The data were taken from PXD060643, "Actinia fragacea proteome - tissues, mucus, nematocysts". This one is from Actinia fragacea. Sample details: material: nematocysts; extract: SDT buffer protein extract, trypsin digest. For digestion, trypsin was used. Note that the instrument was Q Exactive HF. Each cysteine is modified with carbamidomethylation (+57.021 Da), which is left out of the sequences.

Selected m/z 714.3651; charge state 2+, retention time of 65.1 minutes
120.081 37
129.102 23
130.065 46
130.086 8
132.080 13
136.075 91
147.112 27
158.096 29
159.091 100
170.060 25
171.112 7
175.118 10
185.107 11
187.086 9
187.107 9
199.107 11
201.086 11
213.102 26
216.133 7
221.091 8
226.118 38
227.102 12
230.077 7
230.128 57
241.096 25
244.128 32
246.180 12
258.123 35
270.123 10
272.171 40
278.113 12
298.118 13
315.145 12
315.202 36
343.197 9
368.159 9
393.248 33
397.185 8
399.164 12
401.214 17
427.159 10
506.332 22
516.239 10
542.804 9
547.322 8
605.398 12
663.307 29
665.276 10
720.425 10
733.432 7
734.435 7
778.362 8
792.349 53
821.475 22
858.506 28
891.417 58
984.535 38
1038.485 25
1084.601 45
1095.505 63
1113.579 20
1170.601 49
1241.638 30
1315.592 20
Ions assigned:
y1 +K	147.11
y2 +V	246.18
y3 +F	393.25
y4 +I	506.33
y5 +V	605.40
y6 +D	720.43
y7 +T	821.48
y8 +Y	984.54
y9 +E	1113.58
y10 +G	1170.60
y11 +A	1241.64
b2 +WA	258.12
b3 +G	315.15
y1-H2O	129.10
y1-NH3	130.09
a2	230.13
imm. F	120.08
imm. Y	136.08
imm. W	159.09
Shortlist:
1) WAGEYTDVIFVK - very high
Molecular formula: C69H98N14O19
Precursor error: +1.7 ppm
Backbone bonds with an ion: 11 of 11
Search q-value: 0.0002
Precursor neutral mass: 1426.716 Da
Likely interfering peptide: LGYGFVEFDEPR (2+), giving b2 171.11, y1 175.12, y2 272.17, y3 401.21, y4 516.24, y5 663.31, y6 792.35, y7 891.42, y8 1038.49, y9 1095.51, y11 1315.59